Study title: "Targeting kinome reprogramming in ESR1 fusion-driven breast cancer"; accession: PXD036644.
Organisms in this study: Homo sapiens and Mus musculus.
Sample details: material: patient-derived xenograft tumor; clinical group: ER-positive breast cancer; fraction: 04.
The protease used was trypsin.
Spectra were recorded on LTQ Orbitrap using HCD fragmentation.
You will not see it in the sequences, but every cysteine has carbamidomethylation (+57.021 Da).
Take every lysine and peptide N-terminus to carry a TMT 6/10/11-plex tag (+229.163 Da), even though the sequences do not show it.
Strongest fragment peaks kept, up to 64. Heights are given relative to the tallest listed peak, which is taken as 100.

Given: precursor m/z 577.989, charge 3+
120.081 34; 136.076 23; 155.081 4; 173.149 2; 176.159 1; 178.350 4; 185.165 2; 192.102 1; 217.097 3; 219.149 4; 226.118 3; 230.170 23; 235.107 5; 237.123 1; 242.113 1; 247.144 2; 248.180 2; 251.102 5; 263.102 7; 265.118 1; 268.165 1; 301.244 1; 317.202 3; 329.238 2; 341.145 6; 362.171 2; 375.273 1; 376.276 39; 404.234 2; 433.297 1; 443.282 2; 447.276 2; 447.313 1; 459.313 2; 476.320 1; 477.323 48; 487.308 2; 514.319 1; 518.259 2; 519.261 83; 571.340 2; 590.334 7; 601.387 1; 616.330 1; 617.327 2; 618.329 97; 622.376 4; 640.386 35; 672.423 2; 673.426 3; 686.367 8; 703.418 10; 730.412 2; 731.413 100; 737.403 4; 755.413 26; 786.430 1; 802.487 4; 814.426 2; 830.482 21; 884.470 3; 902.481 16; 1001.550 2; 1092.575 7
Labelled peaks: y1 (376.276); y2 (477.323); y3 (640.386); y4 (755.413); y5 (902.481); y6 (1001.550); b1 (317.202); b2 (404.234); b3 (519.261); b4 (618.329); b5 (731.413); b6 (830.482); b8 (1092.575); y2-H2O (459.313); y3-H2O (622.376); y4-H2O (737.403); y5-H2O (884.470); a4 (590.334); a5 (703.418); a6 (802.487); int. VF-CO (219.149); int. FD-CO (235.107); int. YT-CO (237.123); int. VF (247.144); int. FD (263.102); int. YT (265.118); int. VFD (362.171); imm. F (120.081); imm. Y (136.076); tag ion (230.170)
Match: SSDVLVFDYTK (confident, 99%)
Monoisotopic mass: 1730.9496 Da; Intensity explained: 89%; Backbone bonds with an ion: 10 of 10; Measured neutral mass: 1730.945 Da; Residues whose order the peaks leave open: none